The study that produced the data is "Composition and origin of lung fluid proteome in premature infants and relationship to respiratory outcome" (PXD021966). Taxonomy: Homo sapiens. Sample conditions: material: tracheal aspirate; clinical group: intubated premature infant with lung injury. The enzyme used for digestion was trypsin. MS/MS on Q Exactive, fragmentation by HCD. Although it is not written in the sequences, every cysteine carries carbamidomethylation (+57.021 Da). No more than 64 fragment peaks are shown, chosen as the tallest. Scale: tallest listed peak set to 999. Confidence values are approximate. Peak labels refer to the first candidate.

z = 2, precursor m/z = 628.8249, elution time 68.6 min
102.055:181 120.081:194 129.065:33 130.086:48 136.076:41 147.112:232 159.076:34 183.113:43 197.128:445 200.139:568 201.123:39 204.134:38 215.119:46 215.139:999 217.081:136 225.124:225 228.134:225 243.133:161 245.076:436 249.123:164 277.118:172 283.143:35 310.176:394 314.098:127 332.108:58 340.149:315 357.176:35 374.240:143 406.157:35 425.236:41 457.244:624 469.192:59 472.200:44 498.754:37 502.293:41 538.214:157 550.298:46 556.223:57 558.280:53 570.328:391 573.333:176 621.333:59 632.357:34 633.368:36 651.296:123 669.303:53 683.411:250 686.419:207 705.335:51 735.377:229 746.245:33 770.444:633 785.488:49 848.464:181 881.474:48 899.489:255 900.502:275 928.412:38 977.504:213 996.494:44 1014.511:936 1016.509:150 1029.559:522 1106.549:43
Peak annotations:
102.055 → a1
120.081 → imm F
130.086 → y1-NH3
136.076 → imm Y
147.112 → y1
183.113 → int SL-H2O
201.123 → int SL
215.139 → a2
217.081 → int ES
225.124 → b2-H2O
243.133 → b2
245.076 → int DE
310.176 → y2
314.098 → int DES-H2O
332.108 → int DES
340.149 → b3-H2O
374.240 → int LIF
457.244 → y3
469.192 → b4-H2O
498.754 → y8-H2O(2+)
556.223 → b5-H2O
570.328 → y4
669.303 → b6-H2O
683.411 → y5
770.444 → y6
881.474 → y7-H2O
899.489 → y7
996.494 → y8-H2O
1014.511 → y8
Best hit: EIDESLIFYK
How sure: 99%
Calculated monoisotopic mass: 1255.6336 Da; Intensity explained: 61%; Cleavages seen: 8 of 9; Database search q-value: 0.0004; Protein: Mesothelin (MSLN, Q13421); Location: 310-319; Taxon: Homo sapiens; Order not fixed by the main ion series: E1-I2